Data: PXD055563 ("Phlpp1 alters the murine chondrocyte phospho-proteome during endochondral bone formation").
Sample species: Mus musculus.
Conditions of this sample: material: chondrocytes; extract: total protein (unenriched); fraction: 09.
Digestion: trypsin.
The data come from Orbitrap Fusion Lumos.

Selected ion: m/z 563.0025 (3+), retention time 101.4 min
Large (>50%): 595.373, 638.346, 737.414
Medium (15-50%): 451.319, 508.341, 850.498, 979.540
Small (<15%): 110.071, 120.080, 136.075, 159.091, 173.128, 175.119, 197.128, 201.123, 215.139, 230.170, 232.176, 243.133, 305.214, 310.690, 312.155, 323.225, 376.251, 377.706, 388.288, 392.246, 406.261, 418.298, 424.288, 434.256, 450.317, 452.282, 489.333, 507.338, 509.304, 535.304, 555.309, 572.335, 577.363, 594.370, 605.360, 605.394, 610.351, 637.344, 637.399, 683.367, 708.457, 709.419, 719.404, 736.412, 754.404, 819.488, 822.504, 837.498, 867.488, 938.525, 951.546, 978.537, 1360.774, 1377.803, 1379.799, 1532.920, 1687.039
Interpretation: [TMTpro]-FGEVLEISGK[TMTpro]
Confidence: almost certain, 99%
Calculated mass: 1685.9849 Da; Explained intensity: 79%; Bonds covered: 9 of 9; Measured neutral mass: 1685.986 Da
What each peak is: imm. F = 120.080 | internal-IS-CO = 173.128 | internal-IS = 201.123 | internal-LE-CO = 215.139 | internal-LE = 243.133 | cleaved tag = 305.214 | a1+ = 424.288 | y1+ = 451.319 | b1+ = 452.282 | y2+ = 508.341 | b2+ = 509.304 | y3-H2O+ = 577.363 | y3+ = 595.373 | a3+ = 610.351 | b3+ = 638.346 | y4+ = 708.457 | a4+ = 709.419 | b4-H2O+ = 719.404 | b4+ = 737.414 | y5-H2O+ = 819.488 | a5+ = 822.504 | y5+ = 837.498 | b5+ = 850.498 | a6+ = 951.546 | b6+ = 979.540